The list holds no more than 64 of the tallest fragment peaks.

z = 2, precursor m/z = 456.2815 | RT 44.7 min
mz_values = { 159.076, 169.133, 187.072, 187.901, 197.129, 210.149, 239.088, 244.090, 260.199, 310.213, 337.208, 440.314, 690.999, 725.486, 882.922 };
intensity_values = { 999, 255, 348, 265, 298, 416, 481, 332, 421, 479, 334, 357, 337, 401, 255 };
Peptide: DAGVLPVLK, probability 0.90
Modifications: none
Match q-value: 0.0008
Protein match: Beta-hexosaminidase LpqI (lpqI, L7N6B0)
Observed mass: 910.548 Da
Order not fixed by the main ion series: D1-A2, V4-V7, L8-K9
Peak labels: 159.076 [a2] | 169.133 [internal PV-CO] | 187.072 [b2] | 197.129 [internal PV] | 244.090 [b3] | 260.199 [y2] | 310.213 [internal VLP] | 725.486 [y7]

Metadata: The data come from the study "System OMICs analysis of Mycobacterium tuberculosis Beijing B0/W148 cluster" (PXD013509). The material is from Mycobacterium tuberculosis. Recorded for this sample: material: cells; medium: Middlebrook 7H9 with OADC; extract: whole-cell lysate, in-gel trypsin digest. Proteins were subjected to digestion with trypsin. The measurements were made on Q Exactive.